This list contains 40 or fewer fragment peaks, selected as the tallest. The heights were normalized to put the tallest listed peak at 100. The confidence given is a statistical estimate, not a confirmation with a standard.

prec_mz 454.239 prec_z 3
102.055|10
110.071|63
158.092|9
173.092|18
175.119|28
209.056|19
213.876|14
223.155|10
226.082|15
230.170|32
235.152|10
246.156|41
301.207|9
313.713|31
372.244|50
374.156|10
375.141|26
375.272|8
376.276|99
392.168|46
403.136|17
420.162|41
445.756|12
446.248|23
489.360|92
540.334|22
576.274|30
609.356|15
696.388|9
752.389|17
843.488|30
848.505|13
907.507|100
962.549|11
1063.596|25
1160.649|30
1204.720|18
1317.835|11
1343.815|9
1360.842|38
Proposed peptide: [+229.1629]-AAPASSAGASDAR
Confidence: very strong
Mods: a TMT 6/10/11-plex tag on the N-terminus; Chemical formula: C52[13C]4H94N17[15N]O21; Calculated monoisotopic mass: 1359.6945 Da; Explained intensity: 22%; Backbone bonds with an ion: 6 of 12; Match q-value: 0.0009; Protein match: Lysophosphatidylcholine acyltransferase 1 (LPCAT1, Q8NF37); Residues: 10-22; Protein's organism: Homo sapiens
Marked peaks: 158.09 (y1-NH3); 175.12 (y1); 230.17 (tag ion); 246.16 (y2); 301.21 (b1); 372.24 (b2); 540.33 (b4); 576.27 (y6); 609.36 (b5-H2O); 696.39 (b6-H2O)

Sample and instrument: The sample was obtained from Homo sapiens. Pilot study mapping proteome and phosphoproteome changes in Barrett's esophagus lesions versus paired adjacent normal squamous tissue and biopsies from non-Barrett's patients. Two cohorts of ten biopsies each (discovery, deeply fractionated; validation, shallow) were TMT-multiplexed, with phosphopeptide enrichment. Conditions of this sample: material: esophageal biopsy; multiplexed: Barrett's esophagus, paired adjacent normal and non-Barrett's control biopsies. Protein digestion was performed with trypsin. The measurements were made on Q Exactive HF-X. Where isotope peaks gave a fragment's charge, it was converted to its singly charged m/z.